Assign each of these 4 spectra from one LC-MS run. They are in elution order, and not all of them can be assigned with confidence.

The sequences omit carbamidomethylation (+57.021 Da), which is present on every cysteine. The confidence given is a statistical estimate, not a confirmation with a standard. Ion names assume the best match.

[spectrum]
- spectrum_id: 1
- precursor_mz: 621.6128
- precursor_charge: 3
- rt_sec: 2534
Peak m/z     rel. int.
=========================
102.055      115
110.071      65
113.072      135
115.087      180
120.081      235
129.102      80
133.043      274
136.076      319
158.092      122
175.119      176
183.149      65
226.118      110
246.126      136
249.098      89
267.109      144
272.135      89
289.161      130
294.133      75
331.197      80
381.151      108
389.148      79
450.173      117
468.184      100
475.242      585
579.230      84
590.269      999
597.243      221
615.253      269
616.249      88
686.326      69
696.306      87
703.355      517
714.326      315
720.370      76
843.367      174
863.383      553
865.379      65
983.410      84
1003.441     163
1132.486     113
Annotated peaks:
m/z 175.119: y1 +R
m/z 289.161: y2 +N
m/z 475.242: y3 +W
m/z 590.269: y4 +D
m/z 703.355: y5 +I
m/z 863.383: y6 +C
m/z 267.109: b2 +EH
m/z 381.151: b3 +N
m/z 468.184: b4 +S
m/z 615.253: b5 +F
m/z 714.326: b6 +V
m/z 843.367: b7 +E
m/z 158.092: y1-NH3
m/z 272.135: y2-NH3
m/z 686.326: y5-NH3
m/z 249.098: b2-H2O
m/z 450.173: b4-H2O
m/z 597.243: b5-H2O
m/z 696.306: b6-H2O
m/z 102.055: a1
m/z 389.148: internal CID
m/z 110.071: immonium H
m/z 120.081: immonium F
m/z 133.043: immonium C(cam)
Peptide matches:
1. EHNSFVERCIDWNR picked at isotope +1: 90%
Molecular formula: C79H116N26O25S
Order not shown by the fragments: E1-H2

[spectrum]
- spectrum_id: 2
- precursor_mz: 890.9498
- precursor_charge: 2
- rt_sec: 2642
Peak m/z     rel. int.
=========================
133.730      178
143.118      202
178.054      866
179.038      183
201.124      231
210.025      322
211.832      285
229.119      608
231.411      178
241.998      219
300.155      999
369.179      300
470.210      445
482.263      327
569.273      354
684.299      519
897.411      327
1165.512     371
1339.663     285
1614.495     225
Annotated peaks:
m/z 470.210: y3 +CYK
m/z 569.273: y4 +V
m/z 684.299: y5 +D
m/z 229.119: b2 +ID
m/z 300.155: b3 +A
m/z 1165.512: y9-NH3
m/z 482.263: b5-H2O
m/z 201.124: a2
Peptide matches:
1. IDAVTVQN(deam)VRDVCYK: 40%
2. IDAVTVQ(deam)NVRDVCYK: 15%
3. other: 45%

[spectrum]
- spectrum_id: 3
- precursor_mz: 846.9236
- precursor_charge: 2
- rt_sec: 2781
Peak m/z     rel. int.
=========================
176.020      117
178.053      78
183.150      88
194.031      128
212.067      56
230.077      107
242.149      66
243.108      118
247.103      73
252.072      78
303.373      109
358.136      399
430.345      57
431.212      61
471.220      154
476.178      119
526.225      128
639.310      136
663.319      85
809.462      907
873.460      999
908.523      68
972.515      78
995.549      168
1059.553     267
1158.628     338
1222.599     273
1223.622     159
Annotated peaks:
m/z 663.319: y6
m/z 873.460: y8 +PI
m/z 972.515: y9 +V
m/z 1059.553: y10 +S
m/z 230.077: b3 +N(deam)GG
m/z 358.136: b4 +Q
m/z 471.220: b5 +I
m/z 809.462: y8-CH4SO
m/z 1158.628: y11-CH4SO
m/z 212.067: b3-H2O
m/z 243.108: internal GGQ
Peptide matches:
1. N(deam)GGQIYSVPIGGM(ox)VQR: 85%
2. other: 15%
Molecular formula: C72H117N21O24S
Order not shown by the fragments: N1-G3, P9-I10, G11-R16

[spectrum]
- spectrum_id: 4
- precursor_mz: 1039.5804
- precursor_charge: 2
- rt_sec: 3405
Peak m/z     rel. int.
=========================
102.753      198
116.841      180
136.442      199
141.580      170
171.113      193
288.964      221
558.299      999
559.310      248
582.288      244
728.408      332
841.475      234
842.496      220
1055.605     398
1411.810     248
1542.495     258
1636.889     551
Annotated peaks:
m/z 558.299: y5
m/z 728.408: y7 +AV
m/z 841.475: y8 +I
m/z 1055.605: y10 +TI
m/z 1411.810: y13 +DQL
m/z 1636.889: y15 +PQ
m/z 171.113: b2 +GL
m/z 582.288: internal PQDQL
Peptide matches:
1. GLGLTPQDQLTIIAVPQASR: 90%
Molecular formula: C91H156N26O29
Specificity: one end was not made by the enzyme
Order not shown by the fragments: G1-L2, G3-T5, P6-Q7, D8-L10, T11-I12, A14-V15, P16-R20

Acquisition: Proteins were subjected to digestion with trypsin. These are HCD spectra acquired on Q Exactive.